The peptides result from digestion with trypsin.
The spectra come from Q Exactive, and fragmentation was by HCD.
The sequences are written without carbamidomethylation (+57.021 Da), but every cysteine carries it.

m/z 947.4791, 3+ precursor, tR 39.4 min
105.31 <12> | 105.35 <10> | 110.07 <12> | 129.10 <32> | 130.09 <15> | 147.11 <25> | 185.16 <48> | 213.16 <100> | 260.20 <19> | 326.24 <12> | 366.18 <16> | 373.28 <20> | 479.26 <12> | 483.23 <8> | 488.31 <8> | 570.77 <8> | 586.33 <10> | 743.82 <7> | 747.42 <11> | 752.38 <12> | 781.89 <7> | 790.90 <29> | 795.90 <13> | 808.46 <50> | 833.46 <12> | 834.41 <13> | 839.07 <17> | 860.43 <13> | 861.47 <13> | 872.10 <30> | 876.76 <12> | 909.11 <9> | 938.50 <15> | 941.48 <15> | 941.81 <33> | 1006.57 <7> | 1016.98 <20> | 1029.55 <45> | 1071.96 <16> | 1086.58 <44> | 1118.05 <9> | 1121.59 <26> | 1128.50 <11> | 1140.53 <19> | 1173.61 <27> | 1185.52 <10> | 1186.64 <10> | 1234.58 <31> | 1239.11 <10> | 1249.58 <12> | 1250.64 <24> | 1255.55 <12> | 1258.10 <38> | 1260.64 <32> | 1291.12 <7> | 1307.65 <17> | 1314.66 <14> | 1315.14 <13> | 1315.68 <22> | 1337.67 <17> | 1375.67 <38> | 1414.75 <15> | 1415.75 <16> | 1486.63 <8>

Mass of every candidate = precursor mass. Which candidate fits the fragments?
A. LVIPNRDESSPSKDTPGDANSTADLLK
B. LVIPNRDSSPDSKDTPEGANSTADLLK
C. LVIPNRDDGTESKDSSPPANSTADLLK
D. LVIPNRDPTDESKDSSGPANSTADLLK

D = LVIPNRDPTDESKDSSGPANSTADLLK. Tally of matched b and y ions: 14 for A, 14 for B, 15 for C and 27 for D.

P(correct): 0.99
Assigned peaks: y1 147.11 | y2 260.20 | y3 373.28 | y4 488.31 | y7 747.42 | y8 861.47 | y10 1029.55 | y11 1086.58 | y12 1173.61 | y13 1260.64 | y14 1375.67 | y15^2+ 752.38 | y16^2+ 795.90 | y17^2+ 860.43 | y20^2+ 1016.98 | y24^2+ 1258.10 | y24^3+ 839.07 | y25^3+ 876.76 | b2 213.16 | b3 326.24 | b7 808.46 | b9 1006.57 | b10 1121.59 | b11 1250.64 | b12 1337.67 | b14^2+ 790.90 | b15^2+ 834.41 | b24^2+ 1234.58 | b25^2+ 1291.12 | y1-H2O 129.10 | y1-NH3 130.09 | y24-NH3^2+ 1249.58 | b14-H2O^2+ 781.89 | a2 185.16 | parent-H2O^3+ 941.48 | parent-NH3^3+ 941.81 | int. PNRD 483.23